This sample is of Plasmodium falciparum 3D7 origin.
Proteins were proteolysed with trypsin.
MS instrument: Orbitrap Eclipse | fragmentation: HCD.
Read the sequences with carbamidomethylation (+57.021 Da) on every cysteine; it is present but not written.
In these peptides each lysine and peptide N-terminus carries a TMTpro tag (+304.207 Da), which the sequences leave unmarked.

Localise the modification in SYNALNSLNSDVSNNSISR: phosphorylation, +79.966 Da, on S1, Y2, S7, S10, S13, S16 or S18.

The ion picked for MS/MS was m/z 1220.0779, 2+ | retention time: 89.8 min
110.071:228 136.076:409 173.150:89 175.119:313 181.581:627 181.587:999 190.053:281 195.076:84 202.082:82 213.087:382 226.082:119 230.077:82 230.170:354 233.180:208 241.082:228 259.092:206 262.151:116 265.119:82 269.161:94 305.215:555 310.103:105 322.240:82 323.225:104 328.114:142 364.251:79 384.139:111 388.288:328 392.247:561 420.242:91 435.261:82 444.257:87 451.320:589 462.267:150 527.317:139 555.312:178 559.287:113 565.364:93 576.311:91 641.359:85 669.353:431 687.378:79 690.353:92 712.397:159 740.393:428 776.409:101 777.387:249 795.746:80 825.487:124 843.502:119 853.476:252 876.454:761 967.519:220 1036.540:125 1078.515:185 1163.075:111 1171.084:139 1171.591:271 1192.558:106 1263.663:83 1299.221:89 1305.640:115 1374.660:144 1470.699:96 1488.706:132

A fit to y10 at 1078.515, y11 at 1192.558 and y12 at 1305.640 is obtained with S7 and not with S10. The ions b3 at 669.353, b4 at 740.393 and b5 at 853.476 fit S7 and not Y2. Evidence: b1 at 392.247, b3 at 669.353 and b4 at 740.393. Fits S7. Does not fit S1. S7 carries the modification: SYNALNS[Phospho]LNSDVSNNSISR.

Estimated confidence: high, 99%
Peak labels:
| m/z | ion |
|---|---|
| 175.119 | y1 |
| 262.151 | y2 |
| 462.267 | y4 |
| 576.311 | y5 |
| 690.353 | y6 |
| 777.387 | y7 |
| 876.454 | y8 |
| 1078.515 | y10 |
| 1192.558 | y11 |
| 1305.640 | y12 |
| 392.247 | b1 |
| 555.312 | b2 |
| 669.353 | b3 |
| 740.393 | b4 |
| 853.476 | b5 |
| 967.519 | b6 |
| 444.257 | y4-18 |
| 559.287 | y5-17 |
| 1374.660 | y13-98 |
| 1488.706 | y14-98 |
| 1036.540 | b7-98 |
| 1263.663 | b9-98 |
| 364.251 | a1 |
| 527.317 | a2 |
| 641.359 | a3 |
| 712.397 | a4 |
| 1171.084 | p-98(2+) |
| 202.082 | internal NS |
| 136.076 | imm Y |
| 305.215 | cleaved tag |
| 1171.591 | p-98(2+) M+1 |